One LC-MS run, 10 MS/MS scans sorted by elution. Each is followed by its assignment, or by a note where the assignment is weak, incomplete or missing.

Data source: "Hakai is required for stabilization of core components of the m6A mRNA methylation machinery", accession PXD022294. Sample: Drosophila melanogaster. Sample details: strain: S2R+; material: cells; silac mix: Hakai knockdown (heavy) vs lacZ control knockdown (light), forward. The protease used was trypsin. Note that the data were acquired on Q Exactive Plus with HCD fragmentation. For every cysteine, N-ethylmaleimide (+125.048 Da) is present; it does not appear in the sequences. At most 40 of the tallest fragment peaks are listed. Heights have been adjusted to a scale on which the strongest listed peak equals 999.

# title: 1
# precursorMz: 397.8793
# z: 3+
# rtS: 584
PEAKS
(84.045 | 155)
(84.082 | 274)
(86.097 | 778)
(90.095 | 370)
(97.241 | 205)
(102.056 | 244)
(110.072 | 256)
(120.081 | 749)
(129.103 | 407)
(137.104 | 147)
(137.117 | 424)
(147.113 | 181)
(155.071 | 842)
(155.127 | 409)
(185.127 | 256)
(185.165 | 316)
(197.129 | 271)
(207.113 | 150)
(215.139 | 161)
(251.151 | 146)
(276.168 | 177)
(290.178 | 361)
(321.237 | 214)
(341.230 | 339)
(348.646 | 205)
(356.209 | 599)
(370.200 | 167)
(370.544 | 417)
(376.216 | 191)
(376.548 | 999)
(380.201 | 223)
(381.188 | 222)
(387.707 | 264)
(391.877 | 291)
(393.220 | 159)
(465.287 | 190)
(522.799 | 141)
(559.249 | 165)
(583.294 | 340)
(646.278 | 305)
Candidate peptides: {"M(ox)DK(+8)LETEK(+8)R(+10)": 0.40}
Explained peaks: 84.045 = immonium E-H2O, 86.097 = immonium L/I, 102.056 = immonium E, 185.127 = y1, 276.168 = y4^2+, 321.237 = y2, 376.548 = parent-CH4SO^3+, 391.877 = parent-H2O^3+, 465.287 = y7^2+, 522.799 = y8^2+

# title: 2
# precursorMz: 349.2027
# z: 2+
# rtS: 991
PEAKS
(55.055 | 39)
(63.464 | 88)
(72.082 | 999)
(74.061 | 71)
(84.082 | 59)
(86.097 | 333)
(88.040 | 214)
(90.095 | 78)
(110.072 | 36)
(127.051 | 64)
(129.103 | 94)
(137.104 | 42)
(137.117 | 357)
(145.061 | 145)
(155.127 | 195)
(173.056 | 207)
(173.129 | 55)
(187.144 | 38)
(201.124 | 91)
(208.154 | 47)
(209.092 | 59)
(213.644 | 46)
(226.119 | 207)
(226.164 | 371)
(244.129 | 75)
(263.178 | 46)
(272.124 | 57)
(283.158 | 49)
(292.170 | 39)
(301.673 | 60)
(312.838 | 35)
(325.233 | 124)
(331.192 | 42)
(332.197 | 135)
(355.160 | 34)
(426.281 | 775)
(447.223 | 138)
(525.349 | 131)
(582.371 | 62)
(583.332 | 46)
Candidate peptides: {"DGVTVAK(+8)": 0.99}
Explained peaks: 72.082 = immonium V, 74.061 = immonium T, 88.040 = a1, 137.117 = y1-H2O, 145.061 = a2, 155.127 = y1, 173.056 = b2, 173.129 = internal VT-CO, 201.124 = internal VT, 208.154 = y2-H2O, 213.644 = y4^2+, 226.164 = y2, 244.129 = a3, 263.178 = y5^2+, 272.124 = b3, 325.233 = y3, 355.160 = b4-H2O, 426.281 = y4, 525.349 = y5, 582.371 = y6

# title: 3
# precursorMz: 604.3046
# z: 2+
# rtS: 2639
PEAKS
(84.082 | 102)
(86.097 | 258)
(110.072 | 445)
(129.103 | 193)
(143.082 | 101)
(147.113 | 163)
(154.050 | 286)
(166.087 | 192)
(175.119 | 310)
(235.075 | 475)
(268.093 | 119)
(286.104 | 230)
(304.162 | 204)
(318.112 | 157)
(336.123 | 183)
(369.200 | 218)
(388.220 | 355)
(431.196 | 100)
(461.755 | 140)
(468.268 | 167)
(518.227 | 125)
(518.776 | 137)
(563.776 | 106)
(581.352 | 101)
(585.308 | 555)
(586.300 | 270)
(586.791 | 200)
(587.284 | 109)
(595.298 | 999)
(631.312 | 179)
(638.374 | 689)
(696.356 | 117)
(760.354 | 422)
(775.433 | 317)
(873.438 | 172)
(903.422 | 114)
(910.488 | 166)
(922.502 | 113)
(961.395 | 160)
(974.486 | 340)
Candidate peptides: {"(ac)-ENFHGLVGHR": 0.80}
Explained peaks: 86.097 = immonium L/I, 110.072 = immonium H, 175.119 = y1, 268.093 = b2-H2O, 286.104 = b2, 369.200 = y3, 388.220 = y7^2+, 461.755 = y8^2+, 468.268 = y4, 518.776 = y9^2+, 581.352 = y5, 595.298 = parent-H2O^2+, 638.374 = y6, 775.433 = y7, 922.502 = y8

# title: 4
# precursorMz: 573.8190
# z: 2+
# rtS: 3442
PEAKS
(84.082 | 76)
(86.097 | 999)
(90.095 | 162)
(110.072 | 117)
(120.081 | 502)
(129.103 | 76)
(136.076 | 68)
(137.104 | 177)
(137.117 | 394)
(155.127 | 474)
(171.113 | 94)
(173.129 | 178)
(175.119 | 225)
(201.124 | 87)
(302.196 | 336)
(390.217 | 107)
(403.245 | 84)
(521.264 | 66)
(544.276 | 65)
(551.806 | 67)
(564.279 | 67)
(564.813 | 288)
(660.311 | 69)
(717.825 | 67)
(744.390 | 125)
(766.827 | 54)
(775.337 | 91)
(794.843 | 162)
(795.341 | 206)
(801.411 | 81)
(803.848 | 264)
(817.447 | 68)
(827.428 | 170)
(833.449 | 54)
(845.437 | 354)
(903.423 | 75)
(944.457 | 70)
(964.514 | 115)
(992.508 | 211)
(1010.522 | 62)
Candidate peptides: {"FR(+10)TESLTFK(+8)": 0.99}
Explained peaks: 86.097 = immonium L/I, 120.081 = immonium F, 137.117 = y1-H2O, 155.127 = y1, 173.129 = internal SL-CO, 201.124 = internal SL, 302.196 = y2, 403.245 = y3, 544.276 = b4, 564.813 = parent-H2O^2+, 744.390 = b6, 817.447 = a7, 827.428 = b7-H2O, 833.449 = y7, 845.437 = b7, 964.514 = a8, 992.508 = b8

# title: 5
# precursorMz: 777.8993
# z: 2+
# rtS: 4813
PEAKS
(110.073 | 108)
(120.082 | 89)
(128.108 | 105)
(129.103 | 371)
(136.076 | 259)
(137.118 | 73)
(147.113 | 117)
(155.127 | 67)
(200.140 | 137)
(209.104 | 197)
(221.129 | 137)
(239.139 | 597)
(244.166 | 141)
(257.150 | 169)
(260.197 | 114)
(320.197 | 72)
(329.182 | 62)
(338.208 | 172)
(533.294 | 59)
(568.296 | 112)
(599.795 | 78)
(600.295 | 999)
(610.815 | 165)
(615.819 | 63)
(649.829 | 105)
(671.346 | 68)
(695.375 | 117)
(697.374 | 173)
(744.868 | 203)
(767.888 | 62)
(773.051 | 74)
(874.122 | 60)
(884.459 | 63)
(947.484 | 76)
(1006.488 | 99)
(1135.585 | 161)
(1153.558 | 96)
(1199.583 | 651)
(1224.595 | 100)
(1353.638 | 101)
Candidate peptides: {"AKEAFMDNIGESLK as its M+2 isotope": 0.90}
Explained peaks: 120.082 = immonium F, 129.103 = y1-H2O, 147.113 = y1, 200.140 = b2, 260.197 = y2, 329.182 = b3, 533.294 = y5, 767.888 = parent-H2O^2+, 1006.488 = y9, 1153.558 = y10, 1224.595 = y11, 1353.638 = y12

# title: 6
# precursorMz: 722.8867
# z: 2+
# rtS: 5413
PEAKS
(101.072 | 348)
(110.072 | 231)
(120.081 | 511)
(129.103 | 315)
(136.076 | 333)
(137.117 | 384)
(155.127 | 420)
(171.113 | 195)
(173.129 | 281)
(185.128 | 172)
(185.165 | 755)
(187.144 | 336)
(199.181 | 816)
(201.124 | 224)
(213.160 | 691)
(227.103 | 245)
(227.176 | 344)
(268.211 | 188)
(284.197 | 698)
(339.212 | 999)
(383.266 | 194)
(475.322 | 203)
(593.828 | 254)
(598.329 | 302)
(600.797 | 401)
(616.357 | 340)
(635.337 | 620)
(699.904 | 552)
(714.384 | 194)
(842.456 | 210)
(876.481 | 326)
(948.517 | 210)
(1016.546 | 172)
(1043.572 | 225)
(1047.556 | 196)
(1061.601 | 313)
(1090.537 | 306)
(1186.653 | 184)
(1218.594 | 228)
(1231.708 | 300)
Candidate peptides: {"LIQTM(ox)MLSNELK(+8)": 0.98}
Explained peaks: 101.072 = immonium Q, 137.117 = y1-H2O, 155.127 = y1, 199.181 = a2, 227.176 = b2, 268.211 = y2, 598.329 = y5, 600.797 = y10-H2O^2+, 842.456 = y7, 1090.537 = y9, 1218.594 = y10

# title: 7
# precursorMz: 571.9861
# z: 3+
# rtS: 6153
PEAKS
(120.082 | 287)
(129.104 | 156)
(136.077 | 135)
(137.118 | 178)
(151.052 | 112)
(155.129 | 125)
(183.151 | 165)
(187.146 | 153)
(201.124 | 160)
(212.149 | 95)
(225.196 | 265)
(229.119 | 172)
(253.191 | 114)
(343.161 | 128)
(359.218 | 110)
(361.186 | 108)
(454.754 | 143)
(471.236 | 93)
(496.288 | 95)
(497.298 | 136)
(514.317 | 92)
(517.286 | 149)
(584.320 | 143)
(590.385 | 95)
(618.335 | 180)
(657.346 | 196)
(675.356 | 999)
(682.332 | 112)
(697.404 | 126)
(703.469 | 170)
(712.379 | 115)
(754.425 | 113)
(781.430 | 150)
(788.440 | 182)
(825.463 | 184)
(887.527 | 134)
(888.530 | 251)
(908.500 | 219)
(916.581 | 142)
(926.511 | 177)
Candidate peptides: {"IGHYLLGATLGTGTFGK(+8)": 0.99}
Explained peaks: 120.082 = immonium F, 136.077 = immonium Y, 137.118 = y1-H2O, 155.129 = y1, 212.149 = y2, 359.218 = y3, 454.754 = b9-H2O^2+, 471.236 = b4, 517.286 = y5, 584.320 = b5, 618.335 = y6, 657.346 = y7-H2O, 675.356 = y7, 697.404 = b6, 754.425 = b7, 788.440 = y8, 825.463 = b8, 908.500 = b9-H2O, 926.511 = b9

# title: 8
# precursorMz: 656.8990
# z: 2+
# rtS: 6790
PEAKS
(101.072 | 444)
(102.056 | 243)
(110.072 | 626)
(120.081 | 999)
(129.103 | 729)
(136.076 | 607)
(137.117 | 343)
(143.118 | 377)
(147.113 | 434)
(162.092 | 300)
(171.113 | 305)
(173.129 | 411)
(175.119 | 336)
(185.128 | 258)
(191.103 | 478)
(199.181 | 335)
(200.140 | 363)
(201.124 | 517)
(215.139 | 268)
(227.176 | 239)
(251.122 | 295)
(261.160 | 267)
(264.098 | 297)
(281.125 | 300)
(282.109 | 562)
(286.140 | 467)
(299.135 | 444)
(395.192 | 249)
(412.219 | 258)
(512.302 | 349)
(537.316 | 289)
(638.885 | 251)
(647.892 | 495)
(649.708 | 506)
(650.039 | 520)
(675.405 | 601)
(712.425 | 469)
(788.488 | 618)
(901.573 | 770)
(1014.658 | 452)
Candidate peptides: {"(ac)-QQILLSTQLVK": 0.70}
Explained peaks: 101.072 = immonium Q, 129.103 = y1-H2O, 147.113 = y1, 281.125 = b2-H2O, 282.109 = b2-NH3, 299.135 = b2, 395.192 = b3-NH3, 412.219 = b3, 647.892 = parent-H2O^2+, 675.405 = y6, 788.488 = y7, 901.573 = y8, 1014.658 = y9

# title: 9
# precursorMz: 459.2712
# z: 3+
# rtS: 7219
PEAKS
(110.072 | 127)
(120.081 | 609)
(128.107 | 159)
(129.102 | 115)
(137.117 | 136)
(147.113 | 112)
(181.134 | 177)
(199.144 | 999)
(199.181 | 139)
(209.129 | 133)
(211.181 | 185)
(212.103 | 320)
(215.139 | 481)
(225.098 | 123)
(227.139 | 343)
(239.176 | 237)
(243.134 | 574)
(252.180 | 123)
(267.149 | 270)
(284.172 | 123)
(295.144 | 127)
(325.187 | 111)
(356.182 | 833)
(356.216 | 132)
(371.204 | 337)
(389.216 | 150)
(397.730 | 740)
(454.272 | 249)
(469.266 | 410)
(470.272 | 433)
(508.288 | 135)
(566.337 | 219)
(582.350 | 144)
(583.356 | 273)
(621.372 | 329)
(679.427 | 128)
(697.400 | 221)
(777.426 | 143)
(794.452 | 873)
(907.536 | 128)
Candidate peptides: {"(ac)-ALEILPNLVSHK": 0.90}
Explained peaks: 110.072 = immonium H, 129.102 = y1-H2O, 147.113 = y1, 199.144 = a2, 209.129 = b2-H2O, 212.103 = internal PN, 215.139 = internal LE-CO, 225.098 = internal SH, 227.139 = b2, 243.134 = internal LE, 284.172 = y2, 325.187 = internal LPN, 356.182 = b3, 356.216 = internal LEI, 371.204 = y3, 389.216 = y7-NH3^2+, 397.730 = y7^2+, 454.272 = y8^2+, 469.266 = b4, 470.272 = y4, 582.350 = b5, 583.356 = y5, 697.400 = y6, 777.426 = y7-NH3, 794.452 = y7, 907.536 = y8

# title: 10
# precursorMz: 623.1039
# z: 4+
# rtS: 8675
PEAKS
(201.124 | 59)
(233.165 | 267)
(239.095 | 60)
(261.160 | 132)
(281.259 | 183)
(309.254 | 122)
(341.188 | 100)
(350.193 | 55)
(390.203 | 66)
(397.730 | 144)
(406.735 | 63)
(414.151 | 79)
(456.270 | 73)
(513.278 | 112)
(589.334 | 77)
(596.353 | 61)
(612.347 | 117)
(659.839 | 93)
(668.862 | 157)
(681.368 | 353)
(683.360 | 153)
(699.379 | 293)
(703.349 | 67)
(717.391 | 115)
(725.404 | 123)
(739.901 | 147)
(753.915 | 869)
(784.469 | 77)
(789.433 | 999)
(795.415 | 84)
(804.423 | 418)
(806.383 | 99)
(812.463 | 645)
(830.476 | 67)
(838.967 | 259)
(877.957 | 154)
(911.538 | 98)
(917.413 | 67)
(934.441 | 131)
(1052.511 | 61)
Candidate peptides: {"RQDLVSLVAGLMRPQLDQAHIK as its M+1 isotope": 0.90}
Explained peaks: 201.124 = internal SL, 341.188 = b6-H2O^2+, 350.193 = b6^2+, 397.730 = b7-H2O^2+, 406.735 = b7^2+, 456.270 = b8^2+, 513.278 = b4, 596.353 = y5, 612.347 = b5, 668.862 = y11^2+, 681.368 = b6-H2O, 699.379 = b6, 725.404 = y12^2+, 753.915 = y13^2+, 784.469 = a7, 789.433 = y14^2+, 812.463 = b7, 838.967 = y15^2+, 911.538 = b8